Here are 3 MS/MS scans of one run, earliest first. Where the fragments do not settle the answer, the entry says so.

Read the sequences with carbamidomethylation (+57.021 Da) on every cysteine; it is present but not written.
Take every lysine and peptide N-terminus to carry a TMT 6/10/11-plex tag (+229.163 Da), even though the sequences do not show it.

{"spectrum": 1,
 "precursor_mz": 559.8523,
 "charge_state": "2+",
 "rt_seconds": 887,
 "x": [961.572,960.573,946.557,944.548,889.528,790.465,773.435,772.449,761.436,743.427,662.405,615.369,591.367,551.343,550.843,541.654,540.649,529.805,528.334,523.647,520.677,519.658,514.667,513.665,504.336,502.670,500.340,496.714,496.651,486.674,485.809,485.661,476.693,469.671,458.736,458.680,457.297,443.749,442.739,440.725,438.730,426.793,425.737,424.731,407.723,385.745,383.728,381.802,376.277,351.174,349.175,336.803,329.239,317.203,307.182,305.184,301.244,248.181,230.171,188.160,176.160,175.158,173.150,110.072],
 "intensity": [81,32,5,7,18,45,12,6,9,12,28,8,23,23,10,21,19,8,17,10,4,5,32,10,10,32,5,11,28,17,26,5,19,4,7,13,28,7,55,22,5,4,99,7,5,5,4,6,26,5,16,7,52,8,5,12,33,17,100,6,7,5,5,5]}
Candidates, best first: {"GLGASQK": 0.50}
Peak annotations: tag ion (230.171); y1 (376.277); b3 (457.297); a4 (500.340); y2 (504.336); b4 (528.334); prec-H2O^2 (550.843); prec-NH3^2 (551.343); y3 (591.367); b5 (615.369); y4 (662.405); b6 (743.427)

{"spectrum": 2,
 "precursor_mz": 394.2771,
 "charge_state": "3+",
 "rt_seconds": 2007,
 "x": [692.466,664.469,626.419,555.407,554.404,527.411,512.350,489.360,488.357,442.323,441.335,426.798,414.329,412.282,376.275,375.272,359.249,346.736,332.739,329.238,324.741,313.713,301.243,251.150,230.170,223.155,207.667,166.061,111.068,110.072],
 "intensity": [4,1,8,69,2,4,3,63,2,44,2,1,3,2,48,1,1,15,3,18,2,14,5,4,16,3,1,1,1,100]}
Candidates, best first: not identified

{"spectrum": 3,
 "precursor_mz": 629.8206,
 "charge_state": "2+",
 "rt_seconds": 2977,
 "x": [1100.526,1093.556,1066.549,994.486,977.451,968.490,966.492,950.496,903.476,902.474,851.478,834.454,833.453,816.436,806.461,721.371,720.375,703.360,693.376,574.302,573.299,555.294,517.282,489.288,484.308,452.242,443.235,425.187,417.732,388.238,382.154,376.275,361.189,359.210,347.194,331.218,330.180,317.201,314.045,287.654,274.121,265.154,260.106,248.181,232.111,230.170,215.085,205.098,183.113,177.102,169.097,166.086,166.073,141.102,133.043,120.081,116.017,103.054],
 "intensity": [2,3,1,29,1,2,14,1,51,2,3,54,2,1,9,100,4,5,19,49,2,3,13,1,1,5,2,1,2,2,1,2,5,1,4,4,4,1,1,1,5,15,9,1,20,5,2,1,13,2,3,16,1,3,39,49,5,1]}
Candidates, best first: none found

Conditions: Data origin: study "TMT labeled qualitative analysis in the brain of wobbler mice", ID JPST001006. Sample: Mus musculus. Sample conditions: material: brain; tmt mix: wobbler and wild type; fraction: 12. Digested with trypsin. These spectra were measured on Q Exactive.